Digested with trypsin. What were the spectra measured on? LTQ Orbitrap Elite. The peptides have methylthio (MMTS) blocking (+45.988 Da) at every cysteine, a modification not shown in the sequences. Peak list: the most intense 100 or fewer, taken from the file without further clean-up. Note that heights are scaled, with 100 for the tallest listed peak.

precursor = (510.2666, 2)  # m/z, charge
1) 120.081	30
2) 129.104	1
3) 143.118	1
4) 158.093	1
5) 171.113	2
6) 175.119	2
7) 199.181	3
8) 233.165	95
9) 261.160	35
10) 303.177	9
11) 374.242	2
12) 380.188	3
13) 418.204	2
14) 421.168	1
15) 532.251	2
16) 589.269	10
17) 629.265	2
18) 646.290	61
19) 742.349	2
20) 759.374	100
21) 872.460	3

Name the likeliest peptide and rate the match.
FILGGNDAGR, 0.99

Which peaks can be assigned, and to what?
ion	m/z
immonium F	120.081
int(LG-CO)	143.118
y1-NH3	158.093
int(LG)	171.113
y1	175.119
a2	233.165
b2	261.160
y3	303.177
b3	374.242
y8²⁺	380.188
y4	418.204
y5	532.251
y6	589.269
y7-NH3	629.265
y7	646.290
y8-NH3	742.349
y8	759.374
y9	872.460